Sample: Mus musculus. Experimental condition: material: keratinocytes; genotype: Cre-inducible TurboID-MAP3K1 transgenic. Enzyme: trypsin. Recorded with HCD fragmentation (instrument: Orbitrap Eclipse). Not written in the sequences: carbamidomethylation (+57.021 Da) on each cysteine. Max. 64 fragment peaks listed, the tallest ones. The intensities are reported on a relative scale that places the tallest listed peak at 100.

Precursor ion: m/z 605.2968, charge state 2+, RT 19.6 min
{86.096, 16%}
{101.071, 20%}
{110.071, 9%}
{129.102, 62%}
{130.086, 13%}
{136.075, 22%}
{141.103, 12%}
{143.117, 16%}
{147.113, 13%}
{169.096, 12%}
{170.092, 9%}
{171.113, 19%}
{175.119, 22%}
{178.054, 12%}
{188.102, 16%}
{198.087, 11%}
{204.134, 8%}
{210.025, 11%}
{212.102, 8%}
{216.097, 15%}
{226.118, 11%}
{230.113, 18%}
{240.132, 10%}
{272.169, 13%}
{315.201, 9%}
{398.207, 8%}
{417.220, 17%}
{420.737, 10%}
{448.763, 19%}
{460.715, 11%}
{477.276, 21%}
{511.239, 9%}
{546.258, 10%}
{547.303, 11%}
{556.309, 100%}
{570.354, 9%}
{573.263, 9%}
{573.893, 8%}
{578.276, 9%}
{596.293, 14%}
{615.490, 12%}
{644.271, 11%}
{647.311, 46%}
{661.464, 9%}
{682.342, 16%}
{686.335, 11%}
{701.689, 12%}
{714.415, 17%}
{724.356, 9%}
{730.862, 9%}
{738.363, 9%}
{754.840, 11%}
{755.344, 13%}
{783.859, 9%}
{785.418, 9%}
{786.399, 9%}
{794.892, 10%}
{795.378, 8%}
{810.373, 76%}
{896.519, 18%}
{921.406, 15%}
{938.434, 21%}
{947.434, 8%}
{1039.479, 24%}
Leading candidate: VATQYTENQR
Reliability: 0.99
Other contenders: none close
PTMs: none; Molecular formula: C50H80N16O19; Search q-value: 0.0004; Protein's organism: Mus musculus; Order taken from the database: V1-A2, N8-Q9
Assignments:
Imm-Q	101.071
Imm-Y	136.075
a2	143.117
b2	171.113
y1	175.119
y3	417.220
y7-18^2	460.715
y8-18^2	511.239
y4	546.258
precursor-18^2	596.293
y5	647.311
y6	810.373
y7-17	921.406
y7	938.434
y8	1039.479